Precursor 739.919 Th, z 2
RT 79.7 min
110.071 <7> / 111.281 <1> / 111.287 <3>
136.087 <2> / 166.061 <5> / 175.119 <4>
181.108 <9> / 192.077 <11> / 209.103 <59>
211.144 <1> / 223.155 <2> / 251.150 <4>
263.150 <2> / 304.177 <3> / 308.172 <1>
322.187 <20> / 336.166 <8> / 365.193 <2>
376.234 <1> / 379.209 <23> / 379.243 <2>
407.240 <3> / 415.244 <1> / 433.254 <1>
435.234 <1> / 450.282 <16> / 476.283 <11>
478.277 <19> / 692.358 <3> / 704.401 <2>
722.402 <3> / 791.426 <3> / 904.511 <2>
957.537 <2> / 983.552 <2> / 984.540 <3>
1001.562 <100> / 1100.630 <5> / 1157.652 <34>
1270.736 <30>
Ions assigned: y1 +R (175.119); y4 +STL (476.283); y6 +TD (692.358); y7 +V (791.426); y8 +I (904.511); y9 +P (1001.562); y10 +V (1100.630); y11 +G (1157.652); y12 +L (1270.736); y13^2 +H (704.401); b2 +AH (209.103); b3 +L (322.187); b4 +G (379.209); b5 +V (478.277); y9-18 (983.552); y9-17 (984.540); b3-18 (304.177); a2 (181.108); a5 (450.282); int(PI) (211.144); int(HL-28) (223.155); int(HL) (251.150); int(HLG) (308.172); int(HLGV) (407.240); immonium H (110.071)
Hits: {"AHLGVPIVTDSTLR": 0.99}
PTMs: none
Elemental formula: C65H111N19O20
Share of listed intensity explained: 89%
Bond coverage: 10 of 13
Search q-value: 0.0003
Residues the ladder does not order: T9-D10, S11-L13

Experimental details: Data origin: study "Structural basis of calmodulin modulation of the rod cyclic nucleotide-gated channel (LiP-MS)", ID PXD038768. The biological material was derived from Bos taurus. Proteins were digested with trypsin. Fragmentation by HCD; spectra measured on Orbitrap Exploris 480.